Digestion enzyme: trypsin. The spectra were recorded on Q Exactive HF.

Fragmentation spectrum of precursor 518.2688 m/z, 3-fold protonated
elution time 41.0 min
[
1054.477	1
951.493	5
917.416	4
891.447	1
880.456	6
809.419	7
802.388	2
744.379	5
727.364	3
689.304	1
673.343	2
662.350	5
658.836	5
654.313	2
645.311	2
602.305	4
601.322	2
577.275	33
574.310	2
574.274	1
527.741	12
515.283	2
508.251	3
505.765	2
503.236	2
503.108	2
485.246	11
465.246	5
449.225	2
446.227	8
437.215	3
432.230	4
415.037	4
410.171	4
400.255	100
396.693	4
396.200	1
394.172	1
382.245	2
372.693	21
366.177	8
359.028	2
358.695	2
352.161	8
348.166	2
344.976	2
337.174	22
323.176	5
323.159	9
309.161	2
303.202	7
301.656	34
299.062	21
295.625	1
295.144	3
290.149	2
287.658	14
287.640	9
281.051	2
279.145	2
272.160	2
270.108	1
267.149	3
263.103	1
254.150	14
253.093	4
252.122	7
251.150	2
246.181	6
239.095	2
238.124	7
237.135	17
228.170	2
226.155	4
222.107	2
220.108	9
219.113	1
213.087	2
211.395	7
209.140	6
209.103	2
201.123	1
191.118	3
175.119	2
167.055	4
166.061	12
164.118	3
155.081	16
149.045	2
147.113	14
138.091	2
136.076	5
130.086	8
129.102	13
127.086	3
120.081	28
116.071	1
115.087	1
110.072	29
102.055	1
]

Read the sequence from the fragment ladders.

The precursor appears at m/z 518.2688 with charge 3+; its neutral mass is 1551.785 Da.

y series from the C-terminal end, starting value H2O + H+ (19.018):
y1 147.113: +128.095 = K
y2 246.181: +99.068 = V
y3 303.202: +57.021 = G
y4 400.255: +97.053 = P
y5 515.283: +115.028 = D
y6 662.350: +147.067 = F
y7 809.419: +147.069 = F
y8 880.456: +71.037 = A
y9 951.493: +71.037 = A
MH+ - last y ion: 601.30 = a gap that this step does not resolve

b ladder (N-terminus first), start = proton (1.007):
b2 237.135: +236.128 = a gap that could be H + V
b3 352.161: +115.026 = D
b4 465.246: +113.085 = L/I
b5 602.305: +137.059 = H
b6 673.343: +71.038 = A
b7 744.379: +71.036 = A
b8 891.447: +147.068 = F

These steps get as far as [236.128 Da]DLHAAFFDPGVK, leaving the gaps open. Any L could be I.

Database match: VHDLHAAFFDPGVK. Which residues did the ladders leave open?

236.128 Da is VH, whose residues add up to 236.127.
Whole peptide: calculated 1551.783 Da, measured 1551.785.

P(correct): 0.99
Ions assigned:
| m/z | ion |
|---|---|
| 110.072 | immonium H |
| 120.081 | immonium F |
| 127.086 | int(PG-CO) |
| 129.102 | y1-H2O |
| 130.086 | y1-NH3 |
| 147.113 | y1 |
| 155.081 | int(PG) |
| 191.118 | int(AF-CO) |
| 209.103 | int(HA) |
| 209.140 | a2 |
| 213.087 | int(DP) |
| 219.113 | int(AF) |
| 228.170 | y2-H2O |
| 237.135 | b2 |
| 246.181 | y2 |
| 251.150 | int(LH) |
| 253.093 | int(HD) |
| 254.150 | int(PGV) |
| 263.103 | int(FD) |
| 267.149 | int(FF-CO) |
| 270.108 | int(DPG) |
| 290.149 | int(AAF) |
| 295.144 | int(FF) |
| 301.656 | b5(2+) |
| 303.202 | y3 |
| 337.174 | b6(2+) |
| 352.161 | b3 |
| 366.177 | int(HDL) |
| 372.693 | b7(2+) |
| 382.245 | y4-H2O |
| 400.255 | y4 |
| 410.171 | int(FFD) |
| 437.215 | int(DLHA) |
| 446.227 | b8(2+) |
| 465.246 | b4 |
| 485.246 | y13(3+) |
| 503.236 | int(HDLH) |
| 515.283 | y5 |
| 574.310 | a5 |
| 577.275 | b10(2+) |
| 601.322 | y11(2+) |
| 602.305 | b5 |
| 645.311 | b12-H2O(2+) |
| 654.313 | b12(2+) |
| 658.836 | y12(2+) |
| 662.350 | y6 |
| 673.343 | b6 |
| 727.364 | y13(2+) |
| 744.379 | b7 |
| 809.419 | y7 |
| 880.456 | y8 |
| 891.447 | b8 |
| 951.493 | y9 |